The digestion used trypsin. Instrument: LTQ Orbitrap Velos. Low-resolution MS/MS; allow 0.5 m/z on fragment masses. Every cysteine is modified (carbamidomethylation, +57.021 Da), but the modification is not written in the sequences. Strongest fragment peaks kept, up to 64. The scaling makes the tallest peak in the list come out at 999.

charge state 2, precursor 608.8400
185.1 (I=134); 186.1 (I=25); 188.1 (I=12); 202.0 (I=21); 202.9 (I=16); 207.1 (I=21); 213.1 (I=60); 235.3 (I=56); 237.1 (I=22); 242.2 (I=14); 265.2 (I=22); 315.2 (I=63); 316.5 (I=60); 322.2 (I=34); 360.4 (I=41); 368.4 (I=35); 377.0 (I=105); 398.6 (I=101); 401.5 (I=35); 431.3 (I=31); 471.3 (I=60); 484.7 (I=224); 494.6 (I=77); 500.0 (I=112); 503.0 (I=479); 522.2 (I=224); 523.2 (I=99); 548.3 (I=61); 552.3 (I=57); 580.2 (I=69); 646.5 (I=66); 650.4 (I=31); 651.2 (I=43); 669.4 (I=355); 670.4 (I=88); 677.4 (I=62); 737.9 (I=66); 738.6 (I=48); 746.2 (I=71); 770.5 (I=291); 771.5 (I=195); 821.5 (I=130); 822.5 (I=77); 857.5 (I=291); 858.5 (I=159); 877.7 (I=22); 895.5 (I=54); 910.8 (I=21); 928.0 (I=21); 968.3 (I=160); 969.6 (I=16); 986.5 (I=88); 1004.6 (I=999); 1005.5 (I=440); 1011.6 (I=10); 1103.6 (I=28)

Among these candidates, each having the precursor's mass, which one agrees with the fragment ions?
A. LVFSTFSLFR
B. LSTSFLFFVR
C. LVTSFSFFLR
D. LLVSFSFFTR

A
Counting the matched b and y ions gives 13 for A, 2 for B, 8 for C and 2 for D.

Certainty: very high
Fragment ions:
* 185.1 = a2
* 213.1 = b2
* 322.2 = y2
* 360.4 = b3
* 377.0 = y6-18(2+)
* 503.0 = y8(2+)
* 522.2 = y4
* 523.2 = y4+i
* 548.3 = b5
* 552.3 = y9(2+)
* 669.4 = y5
* 670.4 = y5+i
* 677.4 = b6-18
* 770.5 = y6
* 857.5 = y7
* 858.5 = y7+i
* 877.7 = b8-18
* 895.5 = b8
* 986.5 = y8-18
* 1004.6 = y8
* 1005.5 = y8+i
* 1103.6 = y9